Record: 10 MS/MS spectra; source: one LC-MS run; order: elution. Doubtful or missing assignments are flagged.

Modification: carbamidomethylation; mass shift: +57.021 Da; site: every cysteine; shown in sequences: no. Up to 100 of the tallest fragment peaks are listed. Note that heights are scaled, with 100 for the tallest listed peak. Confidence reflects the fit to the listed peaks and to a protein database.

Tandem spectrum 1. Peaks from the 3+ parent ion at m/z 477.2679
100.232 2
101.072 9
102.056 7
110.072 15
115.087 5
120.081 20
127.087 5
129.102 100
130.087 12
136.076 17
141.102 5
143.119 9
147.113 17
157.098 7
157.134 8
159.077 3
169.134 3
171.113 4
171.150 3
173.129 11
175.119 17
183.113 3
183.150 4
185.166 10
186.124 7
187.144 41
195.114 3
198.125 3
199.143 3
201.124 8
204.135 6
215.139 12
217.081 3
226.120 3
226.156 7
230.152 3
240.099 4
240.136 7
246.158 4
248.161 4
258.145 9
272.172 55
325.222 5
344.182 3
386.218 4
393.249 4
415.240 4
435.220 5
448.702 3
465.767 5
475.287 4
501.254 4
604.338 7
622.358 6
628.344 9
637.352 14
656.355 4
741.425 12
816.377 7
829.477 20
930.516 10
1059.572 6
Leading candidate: GVTLETPKSEIQK [0.99]
Precursor mass error: -0.4 ppm
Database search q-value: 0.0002
Annotated peaks: 101.072: imm Q; 102.056: imm E; 129.102: a2; 130.087: y1-NH3; 147.113: y1; 157.098: b2; 230.152: a3; 240.136: b3-H2O; 258.145: b3; 344.182: internal TLE; 415.240: y7 2+; 465.767: y8 2+; 604.338: y5; 628.344: y11-H2O 2+; 637.352: y11 2+; 829.477: y7; 930.516: y8; 1059.572: y9

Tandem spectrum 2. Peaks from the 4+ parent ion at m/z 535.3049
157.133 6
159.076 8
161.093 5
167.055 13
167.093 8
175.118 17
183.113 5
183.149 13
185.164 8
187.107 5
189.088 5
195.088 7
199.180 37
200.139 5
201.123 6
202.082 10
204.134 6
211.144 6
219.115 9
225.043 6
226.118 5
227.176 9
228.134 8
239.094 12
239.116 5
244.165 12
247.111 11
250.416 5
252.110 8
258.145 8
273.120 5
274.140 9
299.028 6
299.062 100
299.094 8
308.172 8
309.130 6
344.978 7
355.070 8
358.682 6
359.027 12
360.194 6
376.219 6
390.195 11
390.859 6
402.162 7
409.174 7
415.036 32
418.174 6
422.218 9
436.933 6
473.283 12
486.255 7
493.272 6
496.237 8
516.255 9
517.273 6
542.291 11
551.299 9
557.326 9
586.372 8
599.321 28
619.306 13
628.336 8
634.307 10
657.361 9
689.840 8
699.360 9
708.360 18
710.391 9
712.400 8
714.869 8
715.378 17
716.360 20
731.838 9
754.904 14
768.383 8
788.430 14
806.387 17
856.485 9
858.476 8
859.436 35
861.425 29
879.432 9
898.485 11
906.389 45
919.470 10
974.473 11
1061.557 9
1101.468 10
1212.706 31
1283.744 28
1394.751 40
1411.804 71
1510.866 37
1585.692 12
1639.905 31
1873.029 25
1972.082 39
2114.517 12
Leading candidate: LINSAEVQAVVRPAGEKTQK [0.90]
Precursor mass error: +2.3 ppm
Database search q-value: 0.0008
Annotated peaks: 199.180: a2; 226.118: internal PAG; 227.176: b2; 258.145: y2-NH3; 273.120: internal NSA; 308.172: y5-H2O 2+; 376.219: y3; 402.162: internal NSAE; 557.326: y10 2+; 628.336: b6; 858.476: y8; 1212.706: y11; 1283.744: y12; 1394.751: y13-NH3; 1411.804: y13; 1510.866: y14; 1639.905: y15

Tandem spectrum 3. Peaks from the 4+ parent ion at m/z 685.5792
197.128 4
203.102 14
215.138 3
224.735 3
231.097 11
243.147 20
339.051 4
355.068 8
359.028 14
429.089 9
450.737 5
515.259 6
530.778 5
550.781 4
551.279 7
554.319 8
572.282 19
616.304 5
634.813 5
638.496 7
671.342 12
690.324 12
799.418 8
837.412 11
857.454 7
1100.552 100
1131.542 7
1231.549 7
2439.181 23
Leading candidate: TEAPIRLTYNSDFTDDTSSAHNRK [0.60]
Annotated peaks: 203.102: a2; 231.097: b2; 450.737: y8 2+; 554.319: y4; 799.418: y7; 1231.549: y11

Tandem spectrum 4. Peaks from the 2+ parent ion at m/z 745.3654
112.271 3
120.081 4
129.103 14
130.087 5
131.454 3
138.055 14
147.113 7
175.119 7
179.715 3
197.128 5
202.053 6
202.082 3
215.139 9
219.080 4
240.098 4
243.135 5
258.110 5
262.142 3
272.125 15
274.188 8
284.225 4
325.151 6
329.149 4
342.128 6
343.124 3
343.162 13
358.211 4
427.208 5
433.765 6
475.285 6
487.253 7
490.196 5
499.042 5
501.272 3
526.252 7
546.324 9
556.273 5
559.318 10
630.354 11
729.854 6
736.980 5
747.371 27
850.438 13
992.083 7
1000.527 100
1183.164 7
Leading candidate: DGVAM(ox)PEDIAVQTK [0.90]
Precursor mass error: +2.2 ppm
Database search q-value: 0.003
Annotated peaks: 129.103: y1-H2O; 130.087: y1-NH3; 147.113: y1; 219.080: internal AM(ox); 272.125: b3; 325.151: b4-H2O; 342.128: internal PED; 343.162: b4; 358.211: y3-H2O; 475.285: y4; 490.196: b5; 526.252: internal PEDIA; 546.324: y5; 1000.527: y9

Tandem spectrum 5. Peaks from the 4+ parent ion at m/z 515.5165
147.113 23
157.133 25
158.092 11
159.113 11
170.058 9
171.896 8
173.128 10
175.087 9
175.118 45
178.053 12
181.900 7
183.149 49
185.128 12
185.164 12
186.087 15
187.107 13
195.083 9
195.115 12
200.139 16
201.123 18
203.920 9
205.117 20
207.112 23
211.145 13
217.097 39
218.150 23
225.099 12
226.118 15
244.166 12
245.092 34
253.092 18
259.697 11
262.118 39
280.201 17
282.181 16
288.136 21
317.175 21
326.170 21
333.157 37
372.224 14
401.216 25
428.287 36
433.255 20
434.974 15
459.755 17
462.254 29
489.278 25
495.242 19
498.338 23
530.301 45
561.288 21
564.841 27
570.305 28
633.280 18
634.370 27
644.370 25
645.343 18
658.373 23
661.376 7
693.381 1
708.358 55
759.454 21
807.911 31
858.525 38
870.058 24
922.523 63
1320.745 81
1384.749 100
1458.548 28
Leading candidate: FNALDNPIDHPLHM(ox)PIAK [0.90]
Precursor mass error: +0.6 ppm
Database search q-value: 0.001
Annotated peaks: 147.113: y1; 200.139: y2-H2O; 201.123: y2-NH3; 218.150: y2; 245.092: b2-NH3; 262.118: b2; 282.181: internal PIA; 326.170: internal PID; 333.157: b3; 428.287: y4; 462.254: y12 3+; 495.242: internal PLHM(ox); 530.301: y9 2+; 858.525: y8-CH4SO; 922.523: y8; 1320.745: y12-CH4SO; 1384.749: y12

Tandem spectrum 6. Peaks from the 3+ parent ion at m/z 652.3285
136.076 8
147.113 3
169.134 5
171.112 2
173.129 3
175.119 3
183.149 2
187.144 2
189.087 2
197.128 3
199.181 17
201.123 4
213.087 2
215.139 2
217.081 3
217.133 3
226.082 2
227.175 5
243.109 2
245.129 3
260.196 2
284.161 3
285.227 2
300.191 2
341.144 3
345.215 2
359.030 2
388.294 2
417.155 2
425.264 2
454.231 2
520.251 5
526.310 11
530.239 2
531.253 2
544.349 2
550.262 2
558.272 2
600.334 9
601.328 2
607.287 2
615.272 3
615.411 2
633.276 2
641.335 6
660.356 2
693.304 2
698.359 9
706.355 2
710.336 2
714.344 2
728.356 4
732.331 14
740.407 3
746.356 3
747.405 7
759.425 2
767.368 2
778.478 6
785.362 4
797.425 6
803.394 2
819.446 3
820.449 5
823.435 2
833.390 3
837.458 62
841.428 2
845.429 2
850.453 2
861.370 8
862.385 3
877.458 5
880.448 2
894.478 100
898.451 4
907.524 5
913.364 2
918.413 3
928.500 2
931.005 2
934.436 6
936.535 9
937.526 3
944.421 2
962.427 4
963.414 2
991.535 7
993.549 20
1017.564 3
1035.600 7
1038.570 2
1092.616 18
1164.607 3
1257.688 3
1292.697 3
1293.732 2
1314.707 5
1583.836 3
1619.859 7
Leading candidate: NQEYKQEQEYLELLK [0.90]
Precursor mass error: -2.4 ppm
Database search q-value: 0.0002
Annotated peaks: 136.076: imm Y; 147.113: y1; 187.144: y3 2+; 226.082: b2-NH3; 243.109: b2; 260.196: y2; 615.411: y5; 778.478: y6; 907.524: y7; 1017.564: y8-H2O; 1164.607: y9; 1292.697: y10; 1583.836: y12
Probable second peptide in the scan: RYEAPDETPFFPDQLK (3+), giving 520.251: b4; 600.334: y5; 732.331: b6; 747.405: y6; 861.370: b7; 894.478: y7; 962.427: b8

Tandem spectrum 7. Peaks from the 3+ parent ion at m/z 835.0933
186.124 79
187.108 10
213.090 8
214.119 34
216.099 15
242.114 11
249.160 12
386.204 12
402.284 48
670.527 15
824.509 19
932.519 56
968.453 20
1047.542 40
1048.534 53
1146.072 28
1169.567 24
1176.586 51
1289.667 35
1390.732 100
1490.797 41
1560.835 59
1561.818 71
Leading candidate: NVENTNASIAVTIEDGTGSIDVRK [0.90]
Precursor mass error: +0.8 ppm
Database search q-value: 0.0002
Annotated peaks: 186.124: a2; 214.119: b2; 216.099: internal NT; 386.204: internal NASI; 402.284: y3; 932.519: y9; 1047.542: y10; 1176.586: y11; 1289.667: y12; 1390.732: y13; 1560.835: y15

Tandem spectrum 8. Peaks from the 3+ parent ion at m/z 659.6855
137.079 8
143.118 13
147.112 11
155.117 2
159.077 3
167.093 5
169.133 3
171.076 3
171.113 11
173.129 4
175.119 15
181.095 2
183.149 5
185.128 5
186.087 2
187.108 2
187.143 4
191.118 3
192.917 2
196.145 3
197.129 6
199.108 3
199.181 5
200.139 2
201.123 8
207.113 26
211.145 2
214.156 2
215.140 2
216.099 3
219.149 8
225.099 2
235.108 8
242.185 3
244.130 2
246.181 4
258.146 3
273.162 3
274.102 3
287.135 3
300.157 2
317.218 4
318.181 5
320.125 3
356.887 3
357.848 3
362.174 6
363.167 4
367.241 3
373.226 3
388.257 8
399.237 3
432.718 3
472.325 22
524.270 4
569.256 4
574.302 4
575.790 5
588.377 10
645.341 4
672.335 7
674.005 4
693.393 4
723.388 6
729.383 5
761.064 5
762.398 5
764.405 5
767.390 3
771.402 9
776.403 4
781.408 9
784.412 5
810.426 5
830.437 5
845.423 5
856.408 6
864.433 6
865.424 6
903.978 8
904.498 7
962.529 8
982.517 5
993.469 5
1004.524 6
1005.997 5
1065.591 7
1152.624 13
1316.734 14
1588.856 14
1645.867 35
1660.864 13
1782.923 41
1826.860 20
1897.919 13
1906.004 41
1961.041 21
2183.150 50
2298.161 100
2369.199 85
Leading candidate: VAFVDVGHSSYQVSIAAVK [0.90]
Precursor mass error: -1.0 ppm
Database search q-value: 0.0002
Annotated peaks: 143.118: a2; 147.112: y1; 171.113: b2; 246.181: y2; 317.218: y3; 318.181: b3; 388.257: y4; 399.237: b4-H2O; 588.377: y6; 645.341: y12 2+; 723.388: y14 2+; 830.437: y16 2+; 903.978: y17 2+; 1065.591: y10; 1152.624: y11

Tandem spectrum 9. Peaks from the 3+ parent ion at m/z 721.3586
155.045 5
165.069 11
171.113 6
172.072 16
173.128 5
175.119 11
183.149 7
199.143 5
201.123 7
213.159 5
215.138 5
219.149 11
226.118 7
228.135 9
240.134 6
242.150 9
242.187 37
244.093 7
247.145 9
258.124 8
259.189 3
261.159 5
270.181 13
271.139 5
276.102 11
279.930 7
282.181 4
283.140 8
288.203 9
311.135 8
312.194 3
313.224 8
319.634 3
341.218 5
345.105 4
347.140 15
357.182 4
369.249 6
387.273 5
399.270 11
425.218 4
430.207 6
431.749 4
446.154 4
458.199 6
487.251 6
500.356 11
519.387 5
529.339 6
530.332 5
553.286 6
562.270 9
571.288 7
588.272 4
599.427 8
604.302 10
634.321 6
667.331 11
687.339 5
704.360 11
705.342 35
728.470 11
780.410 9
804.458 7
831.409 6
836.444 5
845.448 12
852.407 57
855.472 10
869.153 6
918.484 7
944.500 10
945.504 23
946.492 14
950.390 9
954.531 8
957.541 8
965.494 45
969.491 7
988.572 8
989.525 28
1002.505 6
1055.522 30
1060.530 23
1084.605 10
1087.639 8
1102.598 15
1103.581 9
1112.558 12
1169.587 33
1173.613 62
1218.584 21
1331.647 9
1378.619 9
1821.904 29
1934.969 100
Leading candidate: M(ox)QALGADKLYSSTLNCFVK [0.90]
Precursor mass error: -0.4 ppm
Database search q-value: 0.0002
Annotated peaks: 276.102: b2; 283.140: b3-CH4SO; 347.140: b3; 553.286: y4; 588.272: b6; 667.331: y5; 780.410: y6; 831.409: b8; 944.500: b9; 1055.522: y9; 1218.584: y10; 1331.647: y11

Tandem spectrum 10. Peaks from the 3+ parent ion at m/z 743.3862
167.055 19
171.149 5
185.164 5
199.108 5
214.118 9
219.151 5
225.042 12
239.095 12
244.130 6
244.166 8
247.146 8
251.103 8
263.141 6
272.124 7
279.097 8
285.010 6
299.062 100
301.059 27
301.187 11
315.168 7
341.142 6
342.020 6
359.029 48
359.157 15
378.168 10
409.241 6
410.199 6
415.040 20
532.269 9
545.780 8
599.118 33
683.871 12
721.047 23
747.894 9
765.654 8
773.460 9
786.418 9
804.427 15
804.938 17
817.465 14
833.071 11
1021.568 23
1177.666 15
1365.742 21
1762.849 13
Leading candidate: SGVDYVIESTGVFTKLEGAQK [0.90]
Precursor mass error: -0.2 ppm
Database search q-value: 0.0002
Annotated peaks: 244.130: b3; 272.124: internal GVD; 341.142: b4-H2O; 359.157: b4; 378.168: internal VDY; 532.269: y5; 747.894: y14 2+; 773.460: y7; 804.427: y15 2+; 1021.568: y9; 1177.666: y11; 1365.742: y13

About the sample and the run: The sample was taken from Candida albicans. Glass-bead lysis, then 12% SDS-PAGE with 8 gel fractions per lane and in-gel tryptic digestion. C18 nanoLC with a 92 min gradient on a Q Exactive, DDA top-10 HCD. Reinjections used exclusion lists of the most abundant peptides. Sample conditions: strain: T0; genotype: wild type; material: cells; medium: YPD; time: exponential phase (OD 1.0-1.5). Proteins were subjected to digestion with trypsin. Note that the instrument was Q Exactive.